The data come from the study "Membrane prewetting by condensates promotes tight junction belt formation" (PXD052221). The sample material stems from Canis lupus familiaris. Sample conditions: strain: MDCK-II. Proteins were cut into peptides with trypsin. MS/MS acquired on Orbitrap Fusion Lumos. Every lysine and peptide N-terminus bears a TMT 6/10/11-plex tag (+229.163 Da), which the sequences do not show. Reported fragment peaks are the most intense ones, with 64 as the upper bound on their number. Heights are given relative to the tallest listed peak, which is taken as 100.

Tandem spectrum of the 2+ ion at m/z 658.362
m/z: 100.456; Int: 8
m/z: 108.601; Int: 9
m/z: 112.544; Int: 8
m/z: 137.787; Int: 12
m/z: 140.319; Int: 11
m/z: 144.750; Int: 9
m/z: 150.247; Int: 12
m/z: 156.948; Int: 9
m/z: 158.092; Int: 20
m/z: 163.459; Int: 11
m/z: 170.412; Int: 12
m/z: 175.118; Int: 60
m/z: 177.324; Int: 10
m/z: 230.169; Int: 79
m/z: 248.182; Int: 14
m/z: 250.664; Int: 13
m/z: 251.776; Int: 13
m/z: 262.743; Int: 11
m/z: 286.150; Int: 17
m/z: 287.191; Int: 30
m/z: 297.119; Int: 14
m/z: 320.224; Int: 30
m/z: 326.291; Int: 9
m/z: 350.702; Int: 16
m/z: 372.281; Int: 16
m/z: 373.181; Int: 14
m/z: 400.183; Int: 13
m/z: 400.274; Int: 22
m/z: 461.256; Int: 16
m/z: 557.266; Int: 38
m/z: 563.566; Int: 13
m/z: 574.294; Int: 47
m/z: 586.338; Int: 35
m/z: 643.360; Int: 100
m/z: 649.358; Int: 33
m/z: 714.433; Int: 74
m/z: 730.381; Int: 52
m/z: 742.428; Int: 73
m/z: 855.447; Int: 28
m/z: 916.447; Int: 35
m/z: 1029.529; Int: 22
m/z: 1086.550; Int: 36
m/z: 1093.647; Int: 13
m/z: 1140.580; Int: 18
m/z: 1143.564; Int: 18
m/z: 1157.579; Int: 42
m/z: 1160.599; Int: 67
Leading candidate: GLGEGVPSSQR, 99%
Modified residues: only the fixed ones | Calculated monoisotopic mass: 1314.7095 Da | Share of listed intensity explained: 62% | Bond coverage: 6 of 10 | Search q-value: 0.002 | From protein: Zinc finger SWIM-type containing 8 (ZSWIM8, A0A8C0MQA9) | Position in protein: 551-561 | Organism: Canis lupus | Precursor neutral mass: 1314.709 Da
What each peak is: 158.09 y_1-NH3, 175.12 y_1, 230.17 intact tag, 286.15 y_2-NH3, 287.19 b_1, 372.28 a_2, 373.18 y_3-NH3, 400.18 PSSQ internal, 400.27 b_2, 557.27 y_5-NH3, 574.29 y_5, 586.34 b_4, 643.36 b_5, 649.36 precursor-H2O^2, 714.43 a_6, 730.38 y_7, 742.43 b_6, 916.45 y_9, 1029.53 y_10